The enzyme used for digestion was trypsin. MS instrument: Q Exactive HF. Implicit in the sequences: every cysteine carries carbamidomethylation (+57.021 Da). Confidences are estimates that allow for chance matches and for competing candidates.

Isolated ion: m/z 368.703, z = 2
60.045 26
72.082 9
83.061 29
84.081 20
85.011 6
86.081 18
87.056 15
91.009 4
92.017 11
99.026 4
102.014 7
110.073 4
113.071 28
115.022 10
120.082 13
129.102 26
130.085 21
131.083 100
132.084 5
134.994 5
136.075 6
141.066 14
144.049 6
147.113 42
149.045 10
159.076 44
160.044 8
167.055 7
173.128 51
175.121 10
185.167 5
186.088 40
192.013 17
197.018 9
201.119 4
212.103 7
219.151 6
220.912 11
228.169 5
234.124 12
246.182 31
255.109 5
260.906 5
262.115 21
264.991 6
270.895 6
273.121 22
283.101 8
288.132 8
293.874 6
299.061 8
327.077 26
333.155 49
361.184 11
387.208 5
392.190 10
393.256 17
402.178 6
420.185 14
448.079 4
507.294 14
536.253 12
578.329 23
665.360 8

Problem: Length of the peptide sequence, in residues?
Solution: It contains 7 residues.

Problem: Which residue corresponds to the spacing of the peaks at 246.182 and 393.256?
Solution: The peaks are 147.074 apart, matching phenylalanine (F) with residue mass 147.068.

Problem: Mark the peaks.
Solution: 147.113 y1 +K; 246.182 y2 +V; 393.256 y3 +F; 507.294 y4 +N; 578.329 y5 +A; 665.360 y6 +S; 159.076 b2 +AS; 129.102 y1-H2O; 130.085 y1-NH3; 228.169 y2-H2O; 141.066 b2-H2O; 212.103 b3-H2O; 131.083 a2; 255.109 int SAN-H2O; 273.121 int SAN; 333.155 int ANF; 420.185 int SANF; 60.045 immonium S; 72.082 immonium V; 84.081 immonium K-NH3; 87.056 immonium N; 120.082 immonium F

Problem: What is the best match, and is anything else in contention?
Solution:
  ASANFVK [99%]

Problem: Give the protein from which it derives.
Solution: LemA protein (lemA, A0A0H2UQI3), residues 111 to 117.

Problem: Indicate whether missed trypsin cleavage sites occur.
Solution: No, none.

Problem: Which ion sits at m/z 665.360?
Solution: The signal at m/z 665.360 is annotated y6: the last 6 residues (SANFVK), charge 1+.